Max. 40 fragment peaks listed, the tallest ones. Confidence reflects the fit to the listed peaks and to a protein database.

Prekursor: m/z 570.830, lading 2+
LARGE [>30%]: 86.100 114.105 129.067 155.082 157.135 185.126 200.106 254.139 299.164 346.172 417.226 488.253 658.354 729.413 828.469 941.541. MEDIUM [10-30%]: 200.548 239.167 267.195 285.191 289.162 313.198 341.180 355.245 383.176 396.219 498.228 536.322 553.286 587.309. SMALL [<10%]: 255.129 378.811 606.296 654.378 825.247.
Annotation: 289.162 = y2; 346.172 = y3; 417.226 = y4; 488.253 = y5; 587.309 = y6; 658.354 = y7; 729.413 = y8; 828.469 = y9; 941.541 = y10; 129.067 = b2; 200.106 = b3; 313.198 = b4; 536.322 = b7-H2O; 285.191 = a4; 157.135 = int(AL-CO); 185.126 = int(AL)
Likeliest peptide: GAALVAAVAAGNR (0.99)
Theoretical neutral mass: 1139.6411 Da
Share of listed intensity explained: 65%
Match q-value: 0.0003
Protein match: Phosphotransferase (LOC551005, A0A7M7LLV0)
Position in protein: 469-481
Organism: Apis mellifera

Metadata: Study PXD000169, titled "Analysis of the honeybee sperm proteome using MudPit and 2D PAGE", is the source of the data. Sample from Apis mellifera. Conditions of this sample: material: sperm; time: adult male, 2-3 weeks after emergence; method: MudPIT, strong cation exchange then C18, Agilent QTOF. Digestion: trypsin.